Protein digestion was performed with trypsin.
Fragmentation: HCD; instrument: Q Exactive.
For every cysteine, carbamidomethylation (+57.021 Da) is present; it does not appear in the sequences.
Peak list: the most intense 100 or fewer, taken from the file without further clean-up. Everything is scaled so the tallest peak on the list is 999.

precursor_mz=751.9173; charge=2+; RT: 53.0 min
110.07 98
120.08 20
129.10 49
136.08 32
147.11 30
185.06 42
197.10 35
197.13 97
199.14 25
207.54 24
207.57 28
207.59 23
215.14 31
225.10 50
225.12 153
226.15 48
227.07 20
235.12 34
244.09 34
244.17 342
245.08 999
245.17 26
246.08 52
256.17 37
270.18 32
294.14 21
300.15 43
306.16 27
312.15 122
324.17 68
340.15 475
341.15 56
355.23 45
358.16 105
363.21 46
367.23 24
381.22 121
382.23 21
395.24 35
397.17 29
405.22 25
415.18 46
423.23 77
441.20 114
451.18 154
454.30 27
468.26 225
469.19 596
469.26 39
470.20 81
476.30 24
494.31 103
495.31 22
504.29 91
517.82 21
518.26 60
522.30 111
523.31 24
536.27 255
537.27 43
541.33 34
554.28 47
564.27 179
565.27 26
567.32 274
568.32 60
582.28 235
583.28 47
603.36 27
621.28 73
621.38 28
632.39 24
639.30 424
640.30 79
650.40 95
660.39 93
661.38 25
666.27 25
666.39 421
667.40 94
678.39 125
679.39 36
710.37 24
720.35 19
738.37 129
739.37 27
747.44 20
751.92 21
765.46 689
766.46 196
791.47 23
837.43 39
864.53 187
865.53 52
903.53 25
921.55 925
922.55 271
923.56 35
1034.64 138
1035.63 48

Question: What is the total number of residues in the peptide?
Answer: It contains 14 residues.

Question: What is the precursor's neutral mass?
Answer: Subtract 1.00728 from the m/z and multiply the result by 2: 1501.820 Da.

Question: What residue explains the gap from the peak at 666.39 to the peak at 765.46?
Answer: The step is 99.07; valine (V) has residue mass 99.07 and matches it.

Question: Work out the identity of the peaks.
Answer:
| m/z | ion |
|---|---|
| 147.11 | y1 +K |
| 244.17 | y2 +P |
| 381.22 | y3 +H |
| 468.26 | y4 +S |
| 567.32 | y5 +V |
| 666.39 | y6 +V |
| 765.46 | y7 +V |
| 864.53 | y8 +V |
| 921.55 | y9 +G |
| 1034.64 | y10 +L |
| 517.82 | y10^2 |
| 225.12 | b2 +(pyro)-QL |
| 340.15 | b3 +D |
| 469.19 | b4 +E |
| 582.28 | b5 +L |
| 639.30 | b6 +G |
| 738.37 | b7 +V |
| 837.43 | b8 +V |
| 129.10 | y1-H2O |
| 226.15 | y2-H2O |
| 363.21 | y3-H2O |
| 903.53 | y9-H2O |
| 451.18 | b4-H2O |
| 564.27 | b5-H2O |
| 621.28 | b6-H2O |
| 720.35 | b7-H2O |
| 197.13 | a2 |
| 312.15 | a3 |
| 441.20 | a4 |
| 554.28 | a5 |
| 710.37 | a7 |
| 197.10 | int(SH-CO) |
| 199.14 | int(VV) |
| 225.10 | int(SH) |
| 227.07 | int(DE-H2O) |
| 235.12 | int(HP) |
| 245.08 | int(DE) |
| 256.17 | int(GVV) |
| 270.18 | int(LGV) |
| 300.15 | int(ELG) |
| 306.16 | int(VSH-H2O) |
| 324.17 | int(VSH) |
| 355.23 | int(GVVV) |
| 358.16 | int(LDE) |
| 415.18 | int(DELG) |
| 423.23 | int(VVSH) |
| 110.07 | H immonium |
| 245.17 | y2 isotope |
| 246.08 | int(DE) isotope |
| 341.15 | b3 isotope |
| 382.23 | y3 isotope |
| 469.26 | y4 isotope |
| 470.20 | b4 isotope |
| 565.27 | b5-H2O isotope |
| 583.28 | b5 isotope |
| 640.30 | b6 isotope |
| 667.40 | y6 isotope |
| 739.37 | b7 isotope |
| 766.46 | y7 isotope |
| 865.53 | y8 isotope |
| 922.55 | y9 isotope |
| 923.56 | y9 2nd isotope |

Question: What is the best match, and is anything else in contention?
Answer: (pyro)-QLDELGVVVVSHPK - 0.99

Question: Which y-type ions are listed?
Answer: y1, y2, y3, y4, y5, y6, y7, y8, y9 and y10.

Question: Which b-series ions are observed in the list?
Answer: b2, b3, b4, b5, b6, b7 and b8.

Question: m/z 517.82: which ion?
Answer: The identity of the m/z 517.82 peak is y10^2: the last 10 residues (LGVVVVSHPK), charge 2+.